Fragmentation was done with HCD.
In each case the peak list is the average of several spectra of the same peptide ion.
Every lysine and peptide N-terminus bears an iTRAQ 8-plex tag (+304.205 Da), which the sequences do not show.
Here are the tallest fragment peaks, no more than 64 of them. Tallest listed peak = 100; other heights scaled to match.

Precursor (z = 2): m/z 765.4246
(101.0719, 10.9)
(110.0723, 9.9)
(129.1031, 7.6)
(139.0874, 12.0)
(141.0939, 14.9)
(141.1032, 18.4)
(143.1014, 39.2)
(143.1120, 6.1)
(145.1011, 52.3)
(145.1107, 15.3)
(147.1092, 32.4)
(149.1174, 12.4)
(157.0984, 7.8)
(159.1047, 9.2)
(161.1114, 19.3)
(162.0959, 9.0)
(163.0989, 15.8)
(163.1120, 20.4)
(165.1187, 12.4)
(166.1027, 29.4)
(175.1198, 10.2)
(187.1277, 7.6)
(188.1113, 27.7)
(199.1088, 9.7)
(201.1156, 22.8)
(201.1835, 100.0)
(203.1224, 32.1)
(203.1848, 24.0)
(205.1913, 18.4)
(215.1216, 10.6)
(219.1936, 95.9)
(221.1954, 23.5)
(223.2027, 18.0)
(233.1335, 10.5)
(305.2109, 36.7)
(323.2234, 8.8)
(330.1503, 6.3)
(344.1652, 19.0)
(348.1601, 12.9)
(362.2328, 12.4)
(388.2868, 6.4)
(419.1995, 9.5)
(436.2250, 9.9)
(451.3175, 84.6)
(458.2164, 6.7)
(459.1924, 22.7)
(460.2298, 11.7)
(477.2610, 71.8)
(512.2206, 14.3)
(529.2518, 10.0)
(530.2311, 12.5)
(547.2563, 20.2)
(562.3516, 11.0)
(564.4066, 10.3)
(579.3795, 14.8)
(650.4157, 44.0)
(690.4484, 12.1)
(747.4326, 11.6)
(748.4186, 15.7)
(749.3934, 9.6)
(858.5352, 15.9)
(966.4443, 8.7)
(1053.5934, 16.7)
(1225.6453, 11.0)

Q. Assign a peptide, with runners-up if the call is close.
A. GDPNYDIK, probability 99%

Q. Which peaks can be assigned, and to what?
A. intact tag at 305.2109 | b(1) at 362.2328 | y(1) at 451.3175 | b(2) at 477.2610 | y(2) at 564.4066 | b(6) at 966.4443 | y(6) at 1053.5934

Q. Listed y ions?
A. y1, y2 and y6.

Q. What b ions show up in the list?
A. b1, b2 and b6.